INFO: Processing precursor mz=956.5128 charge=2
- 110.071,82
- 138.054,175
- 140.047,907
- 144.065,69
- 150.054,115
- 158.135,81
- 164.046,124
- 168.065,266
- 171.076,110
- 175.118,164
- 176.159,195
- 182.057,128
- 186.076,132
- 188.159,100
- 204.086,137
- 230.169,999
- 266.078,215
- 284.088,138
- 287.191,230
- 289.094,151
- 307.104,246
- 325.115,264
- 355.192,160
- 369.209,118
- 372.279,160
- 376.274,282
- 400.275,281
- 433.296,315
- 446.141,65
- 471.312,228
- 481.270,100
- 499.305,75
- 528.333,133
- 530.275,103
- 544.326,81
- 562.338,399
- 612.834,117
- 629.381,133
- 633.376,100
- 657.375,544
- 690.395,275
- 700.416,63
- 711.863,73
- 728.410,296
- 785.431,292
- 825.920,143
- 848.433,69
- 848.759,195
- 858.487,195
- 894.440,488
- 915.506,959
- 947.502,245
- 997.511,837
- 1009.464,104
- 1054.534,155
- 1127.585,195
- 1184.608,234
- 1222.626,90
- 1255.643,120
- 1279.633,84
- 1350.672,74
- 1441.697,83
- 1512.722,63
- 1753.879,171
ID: [TMT6plex]-GIAGEAGPDGPAGAQ[Deamidated]GK[TMT6plex]
ID confidence: firm
Alternative assignments: none close
PTMs: a TMT 6/10/11-plex tag on the N-terminus, deamidation on Q15 and a TMT 6/10/11-plex tag on K17
Molecular formula: C76[13C]8H136N20[15N]2O28
Theoretical neutral mass: 1911.0104 Da
Mass error: +0.4 ppm
Explained intensity: 58%
Protein: Fibrillar collagen NC1 domain-containing protein (NEMVEDRAFT_v1g240903, A7RV65)
Protein positions: 516-532
Organism: Nematostella vectensis
Order not fixed by the main ion series: P8-D9, P11-A12
Explained peaks: {"230.169": "tag ion", "287.191": "b1", "372.279": "a2", "376.274": "y1", "400.275": "b2", "433.296": "y2", "471.312": "b3", "528.333": "b4", "544.326": "y3-H2O", "562.338": "y3", "629.381": "a5", "633.376": "y4", "657.375": "b5", "690.395": "y5", "700.416": "a6", "728.410": "b6", "785.431": "b7", "858.487": "y7", "915.506": "y8", "947.502": "precursor-H2O^2+", "997.511": "b9", "1054.534": "b10", "1127.585": "y10", "1184.608": "y11", "1222.626": "b12", "1255.643": "y12", "1279.633": "b13", "1350.672": "b14", "1441.697": "y14"}

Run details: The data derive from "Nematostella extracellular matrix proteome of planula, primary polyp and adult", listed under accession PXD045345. The biological material was derived from Nematostella vectensis. Protease used: trypsin. The data come from Q Exactive.